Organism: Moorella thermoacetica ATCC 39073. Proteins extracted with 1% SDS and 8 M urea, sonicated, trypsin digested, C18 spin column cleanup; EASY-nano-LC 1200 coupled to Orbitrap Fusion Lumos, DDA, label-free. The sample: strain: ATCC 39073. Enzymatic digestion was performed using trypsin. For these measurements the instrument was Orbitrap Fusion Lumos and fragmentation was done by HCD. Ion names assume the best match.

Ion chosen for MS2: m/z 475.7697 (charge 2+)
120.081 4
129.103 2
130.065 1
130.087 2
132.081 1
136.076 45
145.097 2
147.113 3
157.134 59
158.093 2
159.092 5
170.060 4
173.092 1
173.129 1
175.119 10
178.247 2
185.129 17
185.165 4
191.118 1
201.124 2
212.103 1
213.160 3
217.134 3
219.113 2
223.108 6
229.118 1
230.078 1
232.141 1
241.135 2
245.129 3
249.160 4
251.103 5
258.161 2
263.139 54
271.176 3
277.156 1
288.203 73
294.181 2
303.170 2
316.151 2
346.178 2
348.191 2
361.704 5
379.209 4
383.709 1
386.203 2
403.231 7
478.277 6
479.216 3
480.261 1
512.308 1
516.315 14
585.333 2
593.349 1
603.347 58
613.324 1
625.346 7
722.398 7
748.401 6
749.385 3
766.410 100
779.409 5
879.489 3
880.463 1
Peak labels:
* 766.410 = y6
* 288.203 = y2
* 157.134 = a2
* 603.347 = y5
* 136.076 = imm(Y)
* 185.129 = b2
* 516.315 = y4
* 175.119 = y1
* 403.231 = y3
* 748.401 = y6-H2O
* 223.108 = int. YS-CO
* 251.103 = int. YS
* 249.160 = int. LY-CO
* 271.176 = y2-NH3
* 479.216 = int. YSLD
* 749.385 = y6-NH3
* 879.489 = y7
* 386.203 = y3-NH3
* 316.151 = int. SLD
* 201.124 = int. SL
* 585.333 = y5-H2O
* 158.093 = y1-NH3
* 348.191 = b3
* 229.118 = int. LD
* 277.156 = int. LY
* 383.709 = y6^2
* 173.129 = int. SL-CO
Assignment: ALYSLDIR
Certainty: near certain
PTMs: none
Calculated monoisotopic mass: 949.5233 Da
Precursor mass error: +1.6 ppm
Backbone bonds with an ion: 7 of 7
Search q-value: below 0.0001
Measured neutral mass: 949.525 Da
Residues the ladder does not order: none
Likely co-fragmented peptide: GGDPFVFGR/2 at m/z 476.23, with b3 230.078, y2 232.141, y3 379.209, y4 478.277, y5 625.346, y6 722.398